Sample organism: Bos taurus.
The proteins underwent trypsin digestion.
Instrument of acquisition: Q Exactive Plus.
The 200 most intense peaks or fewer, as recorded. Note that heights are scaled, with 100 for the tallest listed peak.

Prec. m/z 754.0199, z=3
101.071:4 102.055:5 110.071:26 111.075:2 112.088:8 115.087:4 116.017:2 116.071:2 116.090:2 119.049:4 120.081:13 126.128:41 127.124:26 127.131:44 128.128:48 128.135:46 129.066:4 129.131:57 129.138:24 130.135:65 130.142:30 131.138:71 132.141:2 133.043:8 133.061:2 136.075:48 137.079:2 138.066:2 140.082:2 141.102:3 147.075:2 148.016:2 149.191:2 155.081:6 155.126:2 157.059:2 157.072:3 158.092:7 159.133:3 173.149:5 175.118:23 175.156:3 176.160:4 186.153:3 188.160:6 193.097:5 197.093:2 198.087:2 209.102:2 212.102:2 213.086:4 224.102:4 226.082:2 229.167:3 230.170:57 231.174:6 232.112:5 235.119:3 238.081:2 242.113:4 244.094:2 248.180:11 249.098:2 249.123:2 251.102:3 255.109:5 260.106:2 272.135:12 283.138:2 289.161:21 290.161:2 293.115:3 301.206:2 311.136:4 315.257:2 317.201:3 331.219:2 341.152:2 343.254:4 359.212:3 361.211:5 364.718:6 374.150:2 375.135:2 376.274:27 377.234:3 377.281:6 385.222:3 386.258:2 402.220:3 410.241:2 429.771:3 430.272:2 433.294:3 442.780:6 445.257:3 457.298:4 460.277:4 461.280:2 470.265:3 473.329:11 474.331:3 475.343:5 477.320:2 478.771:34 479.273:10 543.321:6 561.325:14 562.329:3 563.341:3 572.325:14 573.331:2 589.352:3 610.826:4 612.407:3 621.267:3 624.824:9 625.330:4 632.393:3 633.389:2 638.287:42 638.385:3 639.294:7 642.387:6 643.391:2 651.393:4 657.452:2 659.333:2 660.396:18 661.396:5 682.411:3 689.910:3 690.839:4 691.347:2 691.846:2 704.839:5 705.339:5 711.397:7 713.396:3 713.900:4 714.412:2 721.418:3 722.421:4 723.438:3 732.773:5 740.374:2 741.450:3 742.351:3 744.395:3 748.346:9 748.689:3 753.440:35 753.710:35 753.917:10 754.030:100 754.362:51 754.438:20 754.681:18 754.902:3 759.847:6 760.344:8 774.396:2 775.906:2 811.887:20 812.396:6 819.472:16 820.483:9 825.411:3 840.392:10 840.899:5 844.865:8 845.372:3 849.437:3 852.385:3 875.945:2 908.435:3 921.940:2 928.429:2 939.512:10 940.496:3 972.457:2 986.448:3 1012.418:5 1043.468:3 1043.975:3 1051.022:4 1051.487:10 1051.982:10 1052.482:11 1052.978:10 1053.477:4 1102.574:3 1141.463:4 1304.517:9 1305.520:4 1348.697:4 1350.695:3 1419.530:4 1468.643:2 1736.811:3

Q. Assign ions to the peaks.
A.
175.118	y1
289.161	y2
638.287	y5
852.385	y7
1012.418	y8
1141.463	y9
1304.517	y10
1419.530	y11
844.865	y13^2+
343.254	b1
457.298	b2
572.325	b3
364.718	b4^2+
478.771	b6^2+
624.824	b8^2+
704.839	b9^2+
811.887	b11^2+
840.392	b12^2+
921.940	b13^2+
986.448	b14^2+
1043.468	b15^2+
158.092	y1-NH3
272.135	y2-NH3
621.267	y5-NH3
311.136	y5-NH3^2+
711.397	b4-NH3
939.512	b6-NH3
470.265	b6-NH3^2+
1102.574	b7-NH3
315.257	a1
748.346	p-NH3^3+
226.082	int EN-H2O
232.112	int C(cam)V-CO
244.094	int EN
260.106	int C(cam)V
293.115	int YE
375.135	int C(cam)VD
385.222	int DRL
102.055	imm. E
112.088	imm. R-NH3
133.043	imm. C(cam)
136.075	imm. Y
230.170	intact tag
126.128	reporter ion
127.124	reporter ion
127.131	reporter ion
128.128	reporter ion
128.135	reporter ion
129.131	reporter ion
129.138	reporter ion
130.135	reporter ion
130.142	reporter ion
131.138	reporter ion
132.141	reporter ion isotope
137.079	imm. Y isotope
231.174	intact tag isotope
479.273	b6^2+ isotope
573.331	b3 isotope
625.330	b8^2+ isotope
639.294	y5 isotope
705.339	b9^2+ isotope
840.899	b12^2+ isotope
845.372	y13^2+ isotope
1043.975	b15^2+ isotope
1305.520	y10 isotope

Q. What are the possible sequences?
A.
#1 (tmt)-LNDRLDYEC(cam)VDGYENR, almost certain

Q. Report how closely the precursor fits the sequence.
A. Calculated m/z: 754.0216; error: -2.2 ppm.

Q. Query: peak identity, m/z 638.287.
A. The ion at m/z 638.287 is y5, corresponding to the last 5 residues (GYENR), charge 1+.